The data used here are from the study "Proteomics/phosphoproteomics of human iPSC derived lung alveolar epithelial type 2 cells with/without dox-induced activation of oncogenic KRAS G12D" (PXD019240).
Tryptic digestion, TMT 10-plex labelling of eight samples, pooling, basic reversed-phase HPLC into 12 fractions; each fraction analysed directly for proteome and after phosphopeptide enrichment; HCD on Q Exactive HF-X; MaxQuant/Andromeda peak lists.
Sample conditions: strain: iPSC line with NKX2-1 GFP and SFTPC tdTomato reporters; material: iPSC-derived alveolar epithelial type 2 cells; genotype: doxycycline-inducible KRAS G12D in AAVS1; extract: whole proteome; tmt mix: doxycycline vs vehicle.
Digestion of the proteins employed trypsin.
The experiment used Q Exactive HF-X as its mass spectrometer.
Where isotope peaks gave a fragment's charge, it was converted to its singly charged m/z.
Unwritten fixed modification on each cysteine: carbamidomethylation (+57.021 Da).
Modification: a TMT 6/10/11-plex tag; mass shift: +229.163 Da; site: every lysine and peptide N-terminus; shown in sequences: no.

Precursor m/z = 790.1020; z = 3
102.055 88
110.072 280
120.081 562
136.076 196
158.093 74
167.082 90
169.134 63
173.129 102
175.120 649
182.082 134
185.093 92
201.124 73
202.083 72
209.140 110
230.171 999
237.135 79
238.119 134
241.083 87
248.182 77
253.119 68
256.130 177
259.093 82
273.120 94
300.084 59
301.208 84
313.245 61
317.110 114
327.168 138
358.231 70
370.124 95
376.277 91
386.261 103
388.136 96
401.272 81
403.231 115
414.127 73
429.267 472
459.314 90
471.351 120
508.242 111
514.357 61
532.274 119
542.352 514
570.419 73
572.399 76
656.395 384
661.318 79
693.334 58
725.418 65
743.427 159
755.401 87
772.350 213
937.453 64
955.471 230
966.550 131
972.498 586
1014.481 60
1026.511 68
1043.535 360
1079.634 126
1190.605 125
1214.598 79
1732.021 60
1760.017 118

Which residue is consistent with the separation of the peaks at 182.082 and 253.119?
The gap equals 71.037 and corresponds to alanine (A), which has a residue mass of 71.037.

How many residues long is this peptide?
Its length is 19 residues.

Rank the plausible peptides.
AGALNSNDAFVLKTPSAAY
Match confidence: very strong, 99%

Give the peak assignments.
120.081 is Imm-F; 136.076 is Imm-Y; 167.082 is int PS-H2O; 182.082 is y1; 185.093 is int PS; 202.083 is int NS; 230.171 is cleaved tag; 238.119 is int PSA-H2O; 253.119 is y2; 256.130 is int PSA; 301.208 is b1; 317.110 is int SND; 327.168 is int PSAA; 358.231 is b2; 401.272 is a3; 429.267 is b3; 459.314 is int KT; 471.351 is int LK; 508.242 is y5; 514.357 is a4; 542.352 is b4; 570.419 is int VLK; 572.399 is int LKT; 656.395 is b5; 725.418 is b6-H2O; 743.427 is b6; 955.471 is b8-NH3; 966.550 is y7; 972.498 is b8; 1026.511 is b9-NH3; 1043.535 is b9; 1079.634 is y8; 1190.605 is b10; 1732.021 is a13; 1760.017 is b13

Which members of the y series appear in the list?
y1, y2, y5, y7 and y8.